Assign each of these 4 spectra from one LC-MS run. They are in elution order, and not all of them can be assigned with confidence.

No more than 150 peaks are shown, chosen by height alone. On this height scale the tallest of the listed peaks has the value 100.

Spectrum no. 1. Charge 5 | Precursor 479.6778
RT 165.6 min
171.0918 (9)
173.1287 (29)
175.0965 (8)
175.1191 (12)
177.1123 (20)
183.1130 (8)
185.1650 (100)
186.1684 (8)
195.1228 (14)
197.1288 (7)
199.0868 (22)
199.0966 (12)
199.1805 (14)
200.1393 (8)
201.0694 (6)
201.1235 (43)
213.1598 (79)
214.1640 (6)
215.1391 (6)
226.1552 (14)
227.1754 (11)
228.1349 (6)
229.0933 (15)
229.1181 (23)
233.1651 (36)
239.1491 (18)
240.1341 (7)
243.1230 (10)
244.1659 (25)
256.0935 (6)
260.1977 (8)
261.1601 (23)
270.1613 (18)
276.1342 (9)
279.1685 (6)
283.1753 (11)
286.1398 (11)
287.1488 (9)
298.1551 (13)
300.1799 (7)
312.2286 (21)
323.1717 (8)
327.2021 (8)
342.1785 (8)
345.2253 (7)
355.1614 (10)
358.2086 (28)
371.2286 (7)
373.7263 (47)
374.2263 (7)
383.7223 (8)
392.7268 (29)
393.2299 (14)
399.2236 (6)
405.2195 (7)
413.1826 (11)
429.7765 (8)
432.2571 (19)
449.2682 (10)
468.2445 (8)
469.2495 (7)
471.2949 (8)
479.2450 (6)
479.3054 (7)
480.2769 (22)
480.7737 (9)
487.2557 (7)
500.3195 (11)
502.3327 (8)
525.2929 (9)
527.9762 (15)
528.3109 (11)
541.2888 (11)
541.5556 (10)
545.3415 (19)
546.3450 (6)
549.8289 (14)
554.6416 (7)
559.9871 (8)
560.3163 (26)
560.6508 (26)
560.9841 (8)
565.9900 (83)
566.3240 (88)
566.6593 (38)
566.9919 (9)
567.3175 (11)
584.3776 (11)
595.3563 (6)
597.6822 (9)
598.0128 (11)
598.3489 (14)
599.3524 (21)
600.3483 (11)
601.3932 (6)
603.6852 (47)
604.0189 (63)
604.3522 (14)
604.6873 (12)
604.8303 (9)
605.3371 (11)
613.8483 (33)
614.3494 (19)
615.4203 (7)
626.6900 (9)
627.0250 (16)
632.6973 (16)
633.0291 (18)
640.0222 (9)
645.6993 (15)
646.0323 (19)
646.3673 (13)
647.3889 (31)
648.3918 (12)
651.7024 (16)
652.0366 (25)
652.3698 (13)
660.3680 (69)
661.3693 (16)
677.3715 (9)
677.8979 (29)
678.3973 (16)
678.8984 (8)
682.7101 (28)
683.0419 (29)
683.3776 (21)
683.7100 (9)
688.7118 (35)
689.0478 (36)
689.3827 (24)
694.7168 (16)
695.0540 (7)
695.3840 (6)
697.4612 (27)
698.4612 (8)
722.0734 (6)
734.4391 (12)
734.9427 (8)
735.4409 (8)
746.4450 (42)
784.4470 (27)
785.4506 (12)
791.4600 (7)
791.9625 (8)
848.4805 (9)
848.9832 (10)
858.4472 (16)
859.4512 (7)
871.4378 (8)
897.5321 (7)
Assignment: VLVEGSLNNLKESLIHFQKPK selected as M+1 [0.99]
Calculated mass: 2392.3478 Da; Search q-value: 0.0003
Labelled peaks:
- 185.17: a2
- 186.17: a2 13C
- 213.16: b2
- 214.16: b2 13C
- 226.16: y2-18
- 244.17: y2
- 286.14: VEG internal
- 312.23: b3
- 342.18: LNN internal
- 371.23: LKE internal
- 392.73: y6(2+)
- 393.23: y6(2+) 13C
- 399.22: LVEG internal
- 449.27: y7(2+)
- 500.32: y4
- 527.98: y13(3+)
- 528.31: y13(3+) 13C
- 541.29: HFQK internal
- 565.99: y14(3+)
- 566.32: y14(3+) 13C
- 566.66: y14(3+) 13C2
- 566.99: y14(3+) 13C3
- 567.32: b6-18
- 603.69: y15(3+)
- 604.02: y15(3+) 13C
- 604.35: y15(3+) 13C2
- 604.69: y15(3+) 13C3
- 605.34: y10-17(2+)
- 613.85: y10(2+)
- 614.35: y10(2+) 13C
- 632.70: y16(3+)
- 633.03: y16(3+) 13C
- 647.39: y5
- 648.39: y5 13C
- 651.70: y17(3+)
- 652.04: y17(3+) 13C
- 652.37: y17(3+) 13C2
- 677.90: y11(2+)
- 678.40: y11(2+) 13C
- 678.90: y11(2+) 13C2
- 694.72: y18(3+)
- 695.05: y18(3+) 13C
- 695.38: y18(3+) 13C2
- 734.44: y12(2+)
- 734.94: y12(2+) 13C
- 735.44: y12(2+) 13C2
- 784.45: y6
- 785.45: y6 13C
- 791.46: y13(2+)
- 791.96: y13(2+) 13C
- 848.48: y14(2+)
- 848.98: y14(2+) 13C
- 897.53: y7

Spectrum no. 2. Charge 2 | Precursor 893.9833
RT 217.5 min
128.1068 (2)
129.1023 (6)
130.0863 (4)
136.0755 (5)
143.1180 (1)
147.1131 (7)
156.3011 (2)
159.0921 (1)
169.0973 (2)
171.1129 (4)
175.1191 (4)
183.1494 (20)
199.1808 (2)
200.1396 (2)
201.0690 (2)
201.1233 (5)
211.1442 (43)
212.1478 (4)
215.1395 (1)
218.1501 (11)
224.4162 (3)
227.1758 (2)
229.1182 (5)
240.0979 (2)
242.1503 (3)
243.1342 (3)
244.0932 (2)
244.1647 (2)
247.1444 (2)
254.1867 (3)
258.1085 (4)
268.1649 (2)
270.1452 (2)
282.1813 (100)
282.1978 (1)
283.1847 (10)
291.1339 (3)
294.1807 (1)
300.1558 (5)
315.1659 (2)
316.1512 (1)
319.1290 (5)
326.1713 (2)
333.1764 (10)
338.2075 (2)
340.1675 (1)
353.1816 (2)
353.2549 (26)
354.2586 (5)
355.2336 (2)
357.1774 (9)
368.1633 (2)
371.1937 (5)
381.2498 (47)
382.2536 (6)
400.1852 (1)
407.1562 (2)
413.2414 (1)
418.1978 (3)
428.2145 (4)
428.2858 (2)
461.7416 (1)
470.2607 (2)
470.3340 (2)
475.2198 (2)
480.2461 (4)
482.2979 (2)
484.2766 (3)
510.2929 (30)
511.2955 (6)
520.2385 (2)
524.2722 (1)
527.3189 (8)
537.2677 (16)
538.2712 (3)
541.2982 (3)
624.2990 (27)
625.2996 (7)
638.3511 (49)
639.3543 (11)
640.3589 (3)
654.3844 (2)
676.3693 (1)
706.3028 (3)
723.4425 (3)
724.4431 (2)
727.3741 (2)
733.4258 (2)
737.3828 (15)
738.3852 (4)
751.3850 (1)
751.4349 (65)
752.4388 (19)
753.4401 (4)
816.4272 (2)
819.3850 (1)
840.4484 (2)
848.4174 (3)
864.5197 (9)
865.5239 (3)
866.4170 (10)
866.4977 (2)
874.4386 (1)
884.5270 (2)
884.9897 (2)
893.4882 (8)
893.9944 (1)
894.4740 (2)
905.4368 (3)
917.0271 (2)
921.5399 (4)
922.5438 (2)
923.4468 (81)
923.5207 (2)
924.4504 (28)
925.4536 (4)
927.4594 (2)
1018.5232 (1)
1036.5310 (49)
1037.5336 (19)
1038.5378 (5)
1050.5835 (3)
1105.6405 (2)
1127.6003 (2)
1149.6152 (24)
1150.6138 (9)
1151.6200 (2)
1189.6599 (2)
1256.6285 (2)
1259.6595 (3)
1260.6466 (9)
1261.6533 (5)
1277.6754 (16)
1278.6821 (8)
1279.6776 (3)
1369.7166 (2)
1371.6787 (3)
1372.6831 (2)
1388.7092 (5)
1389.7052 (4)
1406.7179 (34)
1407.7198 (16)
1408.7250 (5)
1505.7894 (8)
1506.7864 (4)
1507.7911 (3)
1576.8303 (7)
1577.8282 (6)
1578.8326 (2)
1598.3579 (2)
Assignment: (+26)-LAAVEQLLGEISGFDAK [0.90]
Calculated mass: 1785.9513 Da; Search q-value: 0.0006
Labelled peaks:
- 129.10: y1-18
- 130.09: y1-17
- 143.12: AV-28 internal
- 147.11: y1
- 171.11: AV internal
- 183.15: a2
- 199.18: LL-28 internal
- 200.14: y2-18
- 201.12: y2-17
- 211.14: b2
- 212.15: b2 13C
- 215.14: EI-28 internal
- 218.15: y2
- 227.18: LL internal
- 229.12: VE internal
- 240.10: EQ-18 internal
- 242.15: QL internal
- 243.13: EI internal
- 254.19: a3
- 258.11: EQ internal
- 282.18: b3
- 283.18: b3 13C
- 300.16: AVE internal
- 315.17: y3-18
- 316.15: y3-17
- 333.18: y3
- 353.18: EQL-18 internal
- 353.25: a4
- 354.26: a4 13C
- 355.23: QLL internal
- 357.18: VEQ internal
- 371.19: EQL internal
- 381.25: b4
- 382.25: b4 13C
- 407.16: SGFD internal
- 413.24: LLGE internal
- 428.21: AVEQ internal
- 470.26: VEQL internal
- 480.25: y4
- 482.30: a5
- 484.28: EQLL internal
- 510.29: b5
- 511.30: b5 13C
- 520.24: y5-17
- 537.27: y5
- 538.27: y5 13C
- 624.30: y6
- 625.30: y6 13C
- 638.35: b6
- 639.35: b6 13C
- 640.36: b6 13C2
- 723.44: a7
- 724.44: a7 13C
- 733.43: b7-18
- 737.38: y7
- 738.39: y7 13C
- 751.43: b7
- 752.44: b7 13C
- 753.44: b7 13C2
- 848.42: y8-18
- 864.52: b8
- 865.52: b8 13C
- 905.44: y9-18
- 921.54: b9
- 922.54: b9 13C
- 923.45: y9
- 924.45: y9 13C
- 925.45: y9 13C2
- 1018.52: y10-18
- 1036.53: y10
- 1037.53: y10 13C
- 1038.54: y10 13C2
- 1050.58: b10
- 1149.62: y11
- 1150.61: y11 13C
- 1151.62: y11 13C2
- 1259.66: y12-18
- 1260.65: y12-17
- 1261.65: y12-17 13C
- 1277.68: y12
- 1278.68: y12 13C
- 1279.68: y12 13C2
- 1388.71: y13-18
- 1389.71: y13-18 13C
- 1406.72: y13
- 1407.72: y13 13C
- 1408.73: y13 13C2
- 1505.79: y14
- 1506.79: y14 13C
- 1507.79: y14 13C2
- 1576.83: y15
- 1577.83: y15 13C
- 1578.83: y15 13C2

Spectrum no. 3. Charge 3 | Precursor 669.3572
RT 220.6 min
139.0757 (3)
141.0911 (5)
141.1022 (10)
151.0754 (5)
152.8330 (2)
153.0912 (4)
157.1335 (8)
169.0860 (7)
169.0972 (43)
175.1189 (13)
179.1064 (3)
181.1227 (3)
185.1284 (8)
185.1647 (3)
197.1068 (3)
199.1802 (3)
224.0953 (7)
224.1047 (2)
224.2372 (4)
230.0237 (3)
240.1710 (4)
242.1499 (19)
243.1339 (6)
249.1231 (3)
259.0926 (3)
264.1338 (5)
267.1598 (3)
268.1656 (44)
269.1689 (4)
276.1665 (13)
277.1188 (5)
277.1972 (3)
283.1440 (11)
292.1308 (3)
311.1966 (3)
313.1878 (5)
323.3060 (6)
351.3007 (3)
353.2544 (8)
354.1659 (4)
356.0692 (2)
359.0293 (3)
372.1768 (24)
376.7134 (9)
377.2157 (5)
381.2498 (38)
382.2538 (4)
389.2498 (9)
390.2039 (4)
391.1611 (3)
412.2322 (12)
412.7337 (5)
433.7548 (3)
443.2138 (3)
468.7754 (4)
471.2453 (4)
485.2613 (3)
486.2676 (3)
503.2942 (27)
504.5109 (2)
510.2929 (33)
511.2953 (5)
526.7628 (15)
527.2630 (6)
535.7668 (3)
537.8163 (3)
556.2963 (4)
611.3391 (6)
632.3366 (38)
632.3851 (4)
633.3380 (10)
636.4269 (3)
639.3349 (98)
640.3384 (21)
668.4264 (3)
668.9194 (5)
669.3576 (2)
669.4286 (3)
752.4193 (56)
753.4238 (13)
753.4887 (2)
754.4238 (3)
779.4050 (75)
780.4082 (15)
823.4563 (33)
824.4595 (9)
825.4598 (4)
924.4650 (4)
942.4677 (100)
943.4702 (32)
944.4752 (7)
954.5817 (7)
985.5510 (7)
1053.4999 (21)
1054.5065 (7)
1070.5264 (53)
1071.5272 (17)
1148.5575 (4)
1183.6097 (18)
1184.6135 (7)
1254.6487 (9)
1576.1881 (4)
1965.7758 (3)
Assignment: (+26)-AAVIEELALQYFENLTR [0.90]
Calculated mass: 2005.0520 Da; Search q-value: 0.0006
Labelled peaks:
- 141.10: a2
- 157.13: LA-28 internal
- 169.10: b2
- 175.12: y1
- 185.13: LA internal
- 240.17: a3
- 242.15: LQ internal
- 243.13: IE internal
- 249.12: FE-28 internal
- 259.09: EE internal
- 264.13: QY-28 internal
- 268.17: b3
- 269.17: b3 13C
- 276.17: y2
- 277.12: FE internal
- 292.13: QY internal
- 313.19: ALQ internal
- 353.25: a4
- 354.17: IEE-18 internal
- 372.18: IEE internal
- 381.25: b4
- 382.25: b4 13C
- 389.25: y3
- 390.20: y6(2+)
- 391.16: FEN internal
- 443.21: EELA internal
- 471.25: VIEE internal
- 485.26: IEEL internal
- 486.27: y4-17
- 503.29: y4
- 510.29: b5
- 511.30: b5 13C
- 526.76: y8-18(2+)
- 527.26: y8-18(2+) 13C
- 535.77: y8(2+)
- 611.34: a6
- 632.34: y5
- 633.34: y5 13C
- 639.33: b6
- 640.34: b6 13C
- 669.36: prec(3+)
- 752.42: b7
- 753.42: b7 13C
- 754.42: b7 13C2
- 779.41: y6
- 780.41: y6 13C
- 823.46: b8
- 824.46: b8 13C
- 825.46: b8 13C2
- 924.47: y7-18
- 942.47: y7
- 943.47: y7 13C
- 944.48: y7 13C2
- 1053.50: y8-17
- 1054.51: y8-17 13C
- 1070.53: y8
- 1071.53: y8 13C
- 1183.61: y9
- 1184.61: y9 13C
- 1254.65: y10

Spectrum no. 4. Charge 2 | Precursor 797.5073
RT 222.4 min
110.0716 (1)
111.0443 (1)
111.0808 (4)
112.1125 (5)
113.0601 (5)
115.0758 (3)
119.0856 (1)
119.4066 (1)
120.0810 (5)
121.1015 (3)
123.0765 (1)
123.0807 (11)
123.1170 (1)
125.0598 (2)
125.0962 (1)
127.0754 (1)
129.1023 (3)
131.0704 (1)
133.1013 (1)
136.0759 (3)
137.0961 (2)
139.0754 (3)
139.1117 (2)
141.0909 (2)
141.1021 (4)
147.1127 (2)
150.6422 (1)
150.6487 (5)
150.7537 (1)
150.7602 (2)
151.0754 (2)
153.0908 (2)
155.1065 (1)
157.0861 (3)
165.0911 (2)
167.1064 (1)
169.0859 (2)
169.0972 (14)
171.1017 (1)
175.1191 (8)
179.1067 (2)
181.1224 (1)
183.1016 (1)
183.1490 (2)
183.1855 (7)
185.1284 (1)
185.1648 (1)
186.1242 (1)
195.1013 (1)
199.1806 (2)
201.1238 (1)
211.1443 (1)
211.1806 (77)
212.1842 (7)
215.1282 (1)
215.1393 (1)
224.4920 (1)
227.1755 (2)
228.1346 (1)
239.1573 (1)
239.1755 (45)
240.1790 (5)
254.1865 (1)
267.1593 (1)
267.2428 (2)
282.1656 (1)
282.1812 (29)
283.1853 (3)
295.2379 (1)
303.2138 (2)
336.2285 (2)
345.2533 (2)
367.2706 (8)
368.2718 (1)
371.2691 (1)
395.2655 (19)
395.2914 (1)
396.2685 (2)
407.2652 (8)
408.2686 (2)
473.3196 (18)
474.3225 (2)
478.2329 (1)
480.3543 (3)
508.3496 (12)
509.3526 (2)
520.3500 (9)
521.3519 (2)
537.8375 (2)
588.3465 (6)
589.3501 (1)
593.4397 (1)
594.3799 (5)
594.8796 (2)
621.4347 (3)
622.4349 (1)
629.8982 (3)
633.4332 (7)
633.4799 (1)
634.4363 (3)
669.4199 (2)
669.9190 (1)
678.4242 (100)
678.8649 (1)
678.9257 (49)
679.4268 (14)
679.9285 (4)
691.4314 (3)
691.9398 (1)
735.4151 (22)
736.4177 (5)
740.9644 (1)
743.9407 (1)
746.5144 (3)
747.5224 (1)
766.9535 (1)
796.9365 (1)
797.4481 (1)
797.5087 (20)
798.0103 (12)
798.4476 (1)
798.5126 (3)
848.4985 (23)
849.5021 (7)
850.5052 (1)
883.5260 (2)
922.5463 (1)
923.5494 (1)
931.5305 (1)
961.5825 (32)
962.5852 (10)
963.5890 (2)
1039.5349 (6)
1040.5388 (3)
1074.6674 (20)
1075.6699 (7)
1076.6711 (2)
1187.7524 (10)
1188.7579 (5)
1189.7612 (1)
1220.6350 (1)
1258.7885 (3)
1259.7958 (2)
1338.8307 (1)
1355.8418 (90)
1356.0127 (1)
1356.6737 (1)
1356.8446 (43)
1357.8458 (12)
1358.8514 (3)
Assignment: (+26)-IVPALILLFDGLKR [0.45]
Labelled peaks:
- 112.11: a1
- 120.08: imm F
- 141.10: PA-28 internal
- 169.10: PA internal
- 175.12: y1
- 185.13: AL internal
- 199.18: LI-28 internal
- 211.18: a2
- 212.18: a2 13C
- 227.18: LI internal
- 239.18: b2
- 240.18: b2 13C
- 282.18: PAL internal
- 283.19: PAL internal 13C
- 303.21: y2
- 336.23: b3
- 395.27: PALI internal
- 396.27: PALI internal 13C
- 407.27: b4
- 408.27: b4 13C
- 473.32: y4
- 474.32: y4 13C
- 508.35: PALIL internal
- 509.35: PALIL internal 13C
- 520.35: b5
- 521.35: b5 13C
- 537.84: y9(2+)
- 588.35: y5
- 589.35: y5 13C
- 594.38: y10(2+)
- 594.88: y10(2+) 13C
- 621.43: PALILL internal
- 622.43: PALILL internal 13C
- 629.90: y11(2+)
- 633.43: b6
- 634.44: b6 13C
- 669.42: y12-18(2+)
- 669.92: y12-18(2+) 13C
- 678.42: y12(2+)
- 678.93: y12(2+) 13C
- 679.43: y12(2+) 13C2
- 679.93: y12(2+) 13C3
- 735.42: y6
- 736.42: y6 13C
- 746.51: b7
- 747.52: b7 13C
- 797.51: prec(2+)
- 798.01: prec(2+) 13C
- 798.51: prec(2+) 13C2
- 848.50: y7
- 849.50: y7 13C
- 850.51: y7 13C2
- 961.58: y8
- 962.59: y8 13C
- 963.59: y8 13C2
- 1074.67: y9
- 1075.67: y9 13C
- 1076.67: y9 13C2
- 1187.75: y10
- 1188.76: y10 13C
- 1189.76: y10 13C2
- 1258.79: y11
- 1259.80: y11 13C
- 1355.84: y12
- 1356.84: y12 13C
- 1357.85: y12 13C2
- 1358.85: y12 13C3

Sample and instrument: The sample was obtained from Drosophila melanogaster. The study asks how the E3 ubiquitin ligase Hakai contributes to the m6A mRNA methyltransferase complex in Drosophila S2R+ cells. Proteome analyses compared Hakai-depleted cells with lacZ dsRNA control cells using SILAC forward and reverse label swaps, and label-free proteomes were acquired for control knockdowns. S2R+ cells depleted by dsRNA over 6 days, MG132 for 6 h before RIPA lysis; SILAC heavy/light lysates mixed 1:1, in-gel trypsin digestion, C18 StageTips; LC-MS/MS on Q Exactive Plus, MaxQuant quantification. Experimental condition: strain: S2R+; material: cells; genotype: control knockdown (lacZ dsRNA). The protease here was trypsin. Acquisition: HCD on Q Exactive Plus.